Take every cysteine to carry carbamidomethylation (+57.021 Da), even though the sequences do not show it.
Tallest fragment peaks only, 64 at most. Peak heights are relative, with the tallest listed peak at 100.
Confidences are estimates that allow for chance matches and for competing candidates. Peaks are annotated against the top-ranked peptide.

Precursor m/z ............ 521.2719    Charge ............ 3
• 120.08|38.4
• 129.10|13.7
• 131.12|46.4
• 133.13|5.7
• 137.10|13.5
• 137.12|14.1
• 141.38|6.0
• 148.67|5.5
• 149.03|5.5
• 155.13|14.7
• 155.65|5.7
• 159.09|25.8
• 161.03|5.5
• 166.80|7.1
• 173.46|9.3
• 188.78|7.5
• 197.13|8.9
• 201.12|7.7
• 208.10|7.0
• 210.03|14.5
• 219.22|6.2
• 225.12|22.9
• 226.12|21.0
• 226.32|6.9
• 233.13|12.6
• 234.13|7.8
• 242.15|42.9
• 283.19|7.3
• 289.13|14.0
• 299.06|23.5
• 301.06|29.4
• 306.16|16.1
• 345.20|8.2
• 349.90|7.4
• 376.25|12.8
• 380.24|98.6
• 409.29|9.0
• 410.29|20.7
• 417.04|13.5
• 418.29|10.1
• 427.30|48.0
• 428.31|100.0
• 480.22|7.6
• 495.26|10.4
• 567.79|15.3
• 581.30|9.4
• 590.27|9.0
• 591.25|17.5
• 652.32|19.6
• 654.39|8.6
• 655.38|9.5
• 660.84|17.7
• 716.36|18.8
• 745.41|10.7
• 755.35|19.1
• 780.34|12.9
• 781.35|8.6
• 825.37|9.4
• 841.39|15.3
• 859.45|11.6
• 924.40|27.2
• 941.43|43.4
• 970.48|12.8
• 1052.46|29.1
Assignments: 155.13 = y1+ | 283.19 = y2+ | 380.24 = y3+ | 495.26 = y4+ | 745.41 = y6+ | 859.45 = y7+ | 567.79 = y9++ | 242.15 = b2+ | 137.12 = y1-H2O+ | 970.48 = y8-NH3+ | 652.32 = y10-NH3++ | 225.12 = b2-NH3+ | 480.22 = internal NHLD | 590.27 = internal QWFQ | 120.08 = Imm-F | 159.09 = Imm-W
Possible identities:
  LQWFQNHLDPQK[Label:13C(6)15N(2)], 99%
Mods: a heavy SILAC label on K12
Formula: C66[13C]6H104N18[15N]2O19
Theoretical neutral mass: 1560.7929 Da
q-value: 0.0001
Observed mass: 1560.794 Da
Order not shown by the fragments: L1-Q2, F4-Q5, H7-L8

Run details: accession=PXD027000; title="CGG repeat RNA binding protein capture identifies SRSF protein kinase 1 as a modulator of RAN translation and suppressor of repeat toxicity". The sample was obtained from Homo sapiens. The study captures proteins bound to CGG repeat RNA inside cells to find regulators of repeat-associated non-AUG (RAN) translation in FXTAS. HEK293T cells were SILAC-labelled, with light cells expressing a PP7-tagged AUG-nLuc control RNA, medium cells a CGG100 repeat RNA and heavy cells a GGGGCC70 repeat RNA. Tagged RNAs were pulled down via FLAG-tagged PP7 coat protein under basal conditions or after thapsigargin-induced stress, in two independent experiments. Recorded for this sample: strain: HEK293T; material: cells; extract: FLAG pull-down of PP7-tagged RNA. Proteins were digested with trypsin. The instrument in this experiment was Orbitrap Fusion; ions were fragmented by HCD.